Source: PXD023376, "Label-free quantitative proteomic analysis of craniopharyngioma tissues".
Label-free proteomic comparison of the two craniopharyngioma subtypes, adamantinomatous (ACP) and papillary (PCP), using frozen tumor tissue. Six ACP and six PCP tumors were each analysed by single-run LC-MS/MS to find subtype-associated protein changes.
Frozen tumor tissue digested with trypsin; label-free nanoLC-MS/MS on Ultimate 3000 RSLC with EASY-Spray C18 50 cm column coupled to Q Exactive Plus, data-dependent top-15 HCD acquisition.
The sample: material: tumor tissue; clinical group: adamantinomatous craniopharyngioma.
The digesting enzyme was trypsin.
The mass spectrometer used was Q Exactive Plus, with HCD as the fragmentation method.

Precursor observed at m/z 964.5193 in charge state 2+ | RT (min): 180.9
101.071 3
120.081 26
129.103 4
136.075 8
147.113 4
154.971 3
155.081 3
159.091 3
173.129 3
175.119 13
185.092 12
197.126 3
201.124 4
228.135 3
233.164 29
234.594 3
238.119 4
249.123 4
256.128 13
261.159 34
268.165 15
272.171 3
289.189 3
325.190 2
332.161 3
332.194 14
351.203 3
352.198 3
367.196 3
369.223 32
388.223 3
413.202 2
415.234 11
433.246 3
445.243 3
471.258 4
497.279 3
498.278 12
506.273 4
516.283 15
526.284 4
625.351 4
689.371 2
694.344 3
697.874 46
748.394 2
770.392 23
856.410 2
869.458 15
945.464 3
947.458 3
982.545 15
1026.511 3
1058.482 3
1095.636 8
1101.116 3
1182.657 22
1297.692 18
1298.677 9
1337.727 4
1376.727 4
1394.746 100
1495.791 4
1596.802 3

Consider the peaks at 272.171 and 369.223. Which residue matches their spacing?
Gap 97.052: proline (P), residue mass 97.053.

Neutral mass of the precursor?
1927.024 Da. Working: subtract the proton mass 1.00728 from the m/z, then multiply by 2.

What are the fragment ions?
101.071  imm Q
120.081  imm F
159.091  imm W
173.129  int SL-CO
175.119  y1
201.124  int SL
233.164  a2
261.159  b2
272.171  y2
332.194  b3
352.198  y3-NH3
369.223  y3
413.202  int PN(deam)SL
415.234  b4-H2O
433.246  b4
497.279  y4
516.283  b5-H2O
526.284  int PN(deam)SLL
625.351  int PN(deam)SLLV
689.371  y12-NH3(2+)
697.874  y12(2+)
748.394  y13(2+)
770.392  y6
869.458  y7
982.545  y8
1095.636  y9
1182.657  y10
1297.692  y11
1376.727  y12-H2O
1394.746  y12
1495.791  y13

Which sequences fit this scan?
{"FLATTPN(deam)SLLVSWQPPR": 0.99}